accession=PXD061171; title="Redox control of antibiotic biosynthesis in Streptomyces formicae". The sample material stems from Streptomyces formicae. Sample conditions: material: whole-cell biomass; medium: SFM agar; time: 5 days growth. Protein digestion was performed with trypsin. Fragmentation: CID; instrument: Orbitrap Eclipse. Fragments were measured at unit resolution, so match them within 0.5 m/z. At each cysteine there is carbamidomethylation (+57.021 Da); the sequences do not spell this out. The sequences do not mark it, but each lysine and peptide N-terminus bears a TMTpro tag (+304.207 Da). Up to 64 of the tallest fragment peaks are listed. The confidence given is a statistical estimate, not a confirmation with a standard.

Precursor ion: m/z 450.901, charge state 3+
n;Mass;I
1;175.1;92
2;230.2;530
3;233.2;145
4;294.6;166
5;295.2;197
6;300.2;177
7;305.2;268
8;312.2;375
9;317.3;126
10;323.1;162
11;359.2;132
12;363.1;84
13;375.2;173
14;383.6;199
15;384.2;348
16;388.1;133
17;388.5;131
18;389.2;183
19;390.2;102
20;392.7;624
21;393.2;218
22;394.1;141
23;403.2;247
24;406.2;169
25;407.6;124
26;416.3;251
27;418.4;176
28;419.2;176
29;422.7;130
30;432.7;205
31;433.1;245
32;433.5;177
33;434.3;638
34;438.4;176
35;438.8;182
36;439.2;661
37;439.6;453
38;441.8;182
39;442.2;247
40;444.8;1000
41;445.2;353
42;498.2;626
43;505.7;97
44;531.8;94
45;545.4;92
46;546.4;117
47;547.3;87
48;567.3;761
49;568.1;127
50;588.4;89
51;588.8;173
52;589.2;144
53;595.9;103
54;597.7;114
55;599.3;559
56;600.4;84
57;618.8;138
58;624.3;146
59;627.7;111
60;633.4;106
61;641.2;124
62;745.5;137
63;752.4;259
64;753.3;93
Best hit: FDGQTWHR
Match confidence: 99%
Modified residues: only the fixed ones
Monoisotopic mass: 1349.6801 Da
Bond coverage: 6 of 7
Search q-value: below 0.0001
Organism: Streptomyces formicae
Observed mass: 1349.681 Da
Stretches of unproven order: F1-D2
Marked peaks:
444.8 → p-18^3
567.3 → b2
498.2 → y3
392.7 → y6^2
599.3 → y4
312.2 → y2
752.4 → b4
300.2 → y4^2
588.8 → b7^2
624.3 → b3
568.1 → b2 iso1
753.3 → b4 iso1
175.1 → y1
600.4 → y4 iso1